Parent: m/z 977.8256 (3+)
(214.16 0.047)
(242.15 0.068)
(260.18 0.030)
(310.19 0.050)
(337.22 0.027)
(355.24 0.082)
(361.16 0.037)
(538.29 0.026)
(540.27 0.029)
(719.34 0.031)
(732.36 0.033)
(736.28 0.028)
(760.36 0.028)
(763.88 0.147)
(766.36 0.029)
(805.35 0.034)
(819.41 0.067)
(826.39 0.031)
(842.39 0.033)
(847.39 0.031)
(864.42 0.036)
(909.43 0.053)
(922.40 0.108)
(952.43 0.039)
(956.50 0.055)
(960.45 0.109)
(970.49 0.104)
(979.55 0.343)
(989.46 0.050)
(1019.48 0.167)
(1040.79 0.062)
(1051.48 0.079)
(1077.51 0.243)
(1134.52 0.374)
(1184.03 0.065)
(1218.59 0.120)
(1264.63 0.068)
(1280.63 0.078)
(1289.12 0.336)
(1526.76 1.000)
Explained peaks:
- 538.29: y(4)+
- 970.49: y(8)+
- 1526.76: y(13)+
- 763.88: y(13)++
- 909.43: y(15)++ +YQ
- 1019.48: y(17)++ +GY
- 1134.52: y(19)++ +DD
- 1184.03: y(20)++ +V
- 1289.12: y(22)++ +PL
- 242.15: b(2)+ +QL
- 355.24: b(3)+ +L
- 819.41: y(14)-NH3++
- 1280.63: y(22)-NH3++
- 337.22: b(3)-H2O+
- 214.16: a(2)+
Top candidate: QLLPLVDDGYYQPSESRPPTHLDYK
Match probability: 0.90
PTMs: none
Monoisotopic mass: 2930.4450 Da
Mass error: +3.4 ppm
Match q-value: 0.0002
Stretches of unproven order: Q1-L2, P4-L5, G9-Y10, Y11-Q12, P13-R17, P18-H21, L22-K25

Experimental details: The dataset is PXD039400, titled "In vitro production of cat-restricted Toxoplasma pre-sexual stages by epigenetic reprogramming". Species listed for the study: Homo sapiens and Toxoplasma gondii RH. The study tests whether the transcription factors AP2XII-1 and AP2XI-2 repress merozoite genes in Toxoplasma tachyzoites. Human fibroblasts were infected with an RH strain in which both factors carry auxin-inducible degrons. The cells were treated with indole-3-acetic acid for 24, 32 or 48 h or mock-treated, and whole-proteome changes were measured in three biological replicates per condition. Sample details: strain: RH AP2XII-1 mAID / AP2XI-2 mAID; material: infected human foreskin fibroblast cells; genotype: AP2XII-1 and AP2XI-2 conditional double knockdown (auxin-inducible degron); treatment: indole-3-acetic acid (AP2 depletion); time: 48 h; medium: DMEM with 10% fetal bovine serum. Proteins were cut into peptides with trypsin. Spectrometer: Q Exactive HF.